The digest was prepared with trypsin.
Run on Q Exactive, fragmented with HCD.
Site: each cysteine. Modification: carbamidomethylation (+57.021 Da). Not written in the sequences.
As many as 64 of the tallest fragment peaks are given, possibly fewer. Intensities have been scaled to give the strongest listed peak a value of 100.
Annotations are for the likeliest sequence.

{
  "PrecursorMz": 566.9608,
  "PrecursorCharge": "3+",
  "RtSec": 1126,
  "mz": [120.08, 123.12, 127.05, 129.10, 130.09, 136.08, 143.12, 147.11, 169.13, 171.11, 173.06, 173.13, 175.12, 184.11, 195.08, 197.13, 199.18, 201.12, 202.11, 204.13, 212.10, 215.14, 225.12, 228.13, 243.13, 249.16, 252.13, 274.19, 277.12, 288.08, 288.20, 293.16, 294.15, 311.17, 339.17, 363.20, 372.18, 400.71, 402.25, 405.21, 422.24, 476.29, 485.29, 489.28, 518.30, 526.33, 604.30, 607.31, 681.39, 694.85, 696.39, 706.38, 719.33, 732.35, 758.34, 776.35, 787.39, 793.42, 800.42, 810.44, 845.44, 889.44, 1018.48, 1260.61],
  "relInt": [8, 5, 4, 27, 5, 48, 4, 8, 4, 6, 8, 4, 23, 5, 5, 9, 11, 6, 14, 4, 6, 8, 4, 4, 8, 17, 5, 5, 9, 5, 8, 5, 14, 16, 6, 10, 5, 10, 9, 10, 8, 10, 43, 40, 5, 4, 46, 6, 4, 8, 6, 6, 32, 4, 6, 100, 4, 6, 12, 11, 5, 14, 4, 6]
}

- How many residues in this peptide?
  Length: 15 residues.

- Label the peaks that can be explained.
  175.12 is y1+ +R | 288.20 is y2+ +I | 402.25 is y3+ +N | 489.28 is y4+ +S | 604.30 is y5+ +D | 719.33 is y6+ +D | 776.35 is y7+ +G | 889.44 is y8+ +L | 1018.48 is y9+ +E | 1260.61 is y11+ +LE | 694.85 is y12++ +K | 212.10 is b2+ +NP | 311.17 is b3+ +V | 681.39 is b6+ +KLE | 810.44 is b7+ +E | 758.34 is y7-H2O+ | 195.08 is b2-NH3+ | 293.16 is b3-H2O+ | 294.15 is b3-NH3+ | 422.24 is b4-NH3+ | 184.11 is a2+ | 143.12 is int(LG-CO) | 169.13 is int(PV-CO) | 171.11 is int(LG) | 173.06 is int(GD) | 197.13 is int(PV) | 215.14 is int(LE-CO) | 225.12 is int(LE-H2O) | 228.13 is int(NI) | 243.13 is int(LE) | 288.08 is int(GDD) | 372.18 is int(LEE) | 696.39 is int(PVKLEE)

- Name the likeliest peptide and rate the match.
  - NPVKLEELGDDSNIR, probability 0.99

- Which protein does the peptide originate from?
  SEC-C motif domain protein (Cthe_0060, A3DBH2, Acetivibrio thermocellus), residues 80 to 94.

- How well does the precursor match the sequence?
  m/z calculated: 566.9601. Resulting error: +1.3 ppm.

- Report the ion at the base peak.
  The ion y7+ accounts for m/z 776.35: the last 7 residues (GDDSNIR), charge 1+.

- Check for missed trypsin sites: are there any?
  Count: 1. Location: after K4.